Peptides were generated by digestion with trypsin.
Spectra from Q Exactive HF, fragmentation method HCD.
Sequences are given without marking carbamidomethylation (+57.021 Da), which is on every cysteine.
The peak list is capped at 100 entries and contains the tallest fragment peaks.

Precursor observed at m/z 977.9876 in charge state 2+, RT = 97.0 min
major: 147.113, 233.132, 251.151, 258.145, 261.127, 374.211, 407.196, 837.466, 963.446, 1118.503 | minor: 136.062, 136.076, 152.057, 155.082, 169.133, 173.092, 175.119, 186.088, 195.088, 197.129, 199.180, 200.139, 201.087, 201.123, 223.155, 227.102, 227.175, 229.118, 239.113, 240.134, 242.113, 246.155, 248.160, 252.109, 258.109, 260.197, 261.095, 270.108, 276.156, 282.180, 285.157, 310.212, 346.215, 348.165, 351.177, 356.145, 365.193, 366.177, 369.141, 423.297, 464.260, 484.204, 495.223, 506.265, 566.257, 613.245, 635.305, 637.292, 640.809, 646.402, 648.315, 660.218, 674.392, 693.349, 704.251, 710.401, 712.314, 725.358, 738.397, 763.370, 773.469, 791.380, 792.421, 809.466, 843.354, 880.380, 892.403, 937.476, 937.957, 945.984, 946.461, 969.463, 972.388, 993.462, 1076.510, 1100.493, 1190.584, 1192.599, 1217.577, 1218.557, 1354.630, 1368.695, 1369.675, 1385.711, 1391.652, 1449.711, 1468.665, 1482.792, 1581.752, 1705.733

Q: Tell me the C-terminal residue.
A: Residue: lysine (K).

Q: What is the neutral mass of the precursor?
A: Mass (neutral) 1953.961 Da, computed as (m/z − 1.00728) × 2.

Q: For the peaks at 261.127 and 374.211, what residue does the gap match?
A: The difference is 113.084, which corresponds to leucine or isoleucine (L/I), residue mass 113.084.

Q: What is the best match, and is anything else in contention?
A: M[Oxidation]LILNHVPEEQEVMEK, 99%

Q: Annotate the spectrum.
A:
147.113 → y1
197.129 → b2-CH4SO
199.180 → internal-LI-CO
201.123 → internal-EV-CO
227.102 → internal-PE
227.175 → internal-LI
229.118 → internal-EV
233.132 → a2
252.109 → internal-NH
258.109 → internal-EQ
258.145 → y2-H2O
261.127 → b2
276.156 → y2
310.212 → b3-CH4SO
346.215 → a3
351.177 → internal-NHV
356.145 → internal-PEE
365.193 → internal-LNH
374.211 → b3
407.196 → y3
423.297 → b4-CH4SO
464.260 → internal-LNHV
484.204 → internal-PEEQ
506.265 → y4
613.245 → internal-PEEQE
635.305 → y5
710.401 → a6
712.314 → internal-PEEQEV
725.358 → b12²⁺
738.397 → b6
763.370 → y6
773.469 → b7-CH4SO
791.380 → y13²⁺
809.466 → a7
837.466 → b7
892.403 → y7
945.984 → parent-CH4SO²⁺
969.463 → parent-NH3²⁺
1100.493 → y9-H2O
1118.503 → y9
1192.599 → b10
1217.577 → y10
1354.630 → y11
1385.711 → b12-CH4SO
1449.711 → b12
1468.665 → y12
1581.752 → y13

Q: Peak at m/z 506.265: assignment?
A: For m/z 506.265, the assignment is y4: the last 4 residues (VMEK), charge 1+.

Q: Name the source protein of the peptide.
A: Saposin B-type domain-containing protein (spp-13, O17387, Caenorhabditis elegans), residues 65 to 80.

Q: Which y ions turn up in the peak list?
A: y1, y2, y3, y4, y5, y6, y7, y9, y10, y11, y12 and y13.

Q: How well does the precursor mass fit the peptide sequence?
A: With a calculated m/z of 977.9843, the error comes to +3.4 ppm.